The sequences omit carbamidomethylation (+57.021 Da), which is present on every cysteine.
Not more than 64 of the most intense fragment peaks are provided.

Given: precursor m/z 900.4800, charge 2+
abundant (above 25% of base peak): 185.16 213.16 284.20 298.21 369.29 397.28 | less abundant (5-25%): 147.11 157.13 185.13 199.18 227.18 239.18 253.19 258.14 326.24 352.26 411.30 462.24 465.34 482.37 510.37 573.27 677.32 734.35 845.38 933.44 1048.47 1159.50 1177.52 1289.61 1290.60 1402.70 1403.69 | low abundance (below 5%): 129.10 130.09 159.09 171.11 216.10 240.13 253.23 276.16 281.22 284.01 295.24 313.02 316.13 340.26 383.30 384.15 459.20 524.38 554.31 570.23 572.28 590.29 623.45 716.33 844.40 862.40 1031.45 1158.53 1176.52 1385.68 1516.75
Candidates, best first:
- LVAIIIQ[Deamidated]DAQGSQWEK 0.98
PTMs: deamidation on Q7; Error: -0.6 ppm; Intensity explained: 86%; Backbone bonds with an ion: 14 of 15; Source protein: Interleukin-4 receptor subunit alpha (IL4R, P24394); Neutral mass: 1798.945 Da
Peaks accounted for: 284.20: b3, 213.16: b2, 397.28: b4, 185.16: a2, 369.29: a4, 298.21: AII internal, 734.35: y6, 1048.47: y9, 933.44: y8, 411.30: AIII internal, 510.37: b5, 1290.60: y11, 462.24: y3, 157.13: AI-CO internal, 227.18: II internal, 185.13: AI internal, 199.18: II-CO internal, 1403.69: y12, 1177.52: y10, 677.32: y5, 1159.50: y10-H2O, 258.14: y2-H2O, 845.38: y7-NH3, 482.37: a5, 147.11: y1, 573.27: y4-NH3, 340.26: III internal, 130.09: y1-NH3, 276.16: y2, 590.29: y4, 862.40: y7, 316.13: WE internal, 129.10: y1-H2O, 171.11: VA internal, 1031.45: y9-NH3, 572.28: y4-H2O, 159.09: imm(W), 844.40: y7-H2O, 623.45: b6, 1385.68: y12-H2O, 216.10: SQ internal, 459.20: GSQW internal

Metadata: Origin (species): Homo sapiens. Proteins were cut into peptides with trypsin. The method of fragmentation was HCD.